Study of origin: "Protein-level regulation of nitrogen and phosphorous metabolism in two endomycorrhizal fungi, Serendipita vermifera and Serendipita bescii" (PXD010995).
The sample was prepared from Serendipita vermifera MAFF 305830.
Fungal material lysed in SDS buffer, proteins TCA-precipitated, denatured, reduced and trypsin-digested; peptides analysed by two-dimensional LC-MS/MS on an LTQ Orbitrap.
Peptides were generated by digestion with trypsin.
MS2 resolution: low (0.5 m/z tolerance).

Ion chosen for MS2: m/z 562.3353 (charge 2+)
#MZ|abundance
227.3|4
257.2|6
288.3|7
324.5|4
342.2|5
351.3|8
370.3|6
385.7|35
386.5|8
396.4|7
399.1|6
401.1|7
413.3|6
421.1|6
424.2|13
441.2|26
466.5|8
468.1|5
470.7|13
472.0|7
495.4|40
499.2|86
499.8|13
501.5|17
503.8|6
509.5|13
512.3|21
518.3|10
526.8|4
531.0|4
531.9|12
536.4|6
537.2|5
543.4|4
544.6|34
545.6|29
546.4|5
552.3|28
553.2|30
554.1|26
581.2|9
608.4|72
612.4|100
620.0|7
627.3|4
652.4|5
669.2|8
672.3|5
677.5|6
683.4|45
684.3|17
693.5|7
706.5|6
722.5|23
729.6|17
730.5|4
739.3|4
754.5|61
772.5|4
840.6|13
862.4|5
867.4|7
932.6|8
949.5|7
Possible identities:
1. AANIAALNPLR [0.99]
Modifications: none; Elemental formula: C49H86N16O14; Share of listed intensity explained: 45%; Cleavages seen: 9 of 10; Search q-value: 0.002; Species: Serendipita vermifera; Observed mass: 1122.656 Da; Stretches of unproven order: A2-N3
What each peak is: b3 at 257.2; y2 at 288.3; b4 at 370.3; b5-NH3 at 424.2; b5 at 441.2; y4 at 499.2; b6 at 512.3; y10²⁺ at 526.8; precursor-H2O²⁺ at 553.2; y5 at 612.4; y6 at 683.4; y6 M+1 at 684.3; b8-NH3 at 722.5; b8 at 739.3; y7 at 754.5; b10 at 949.5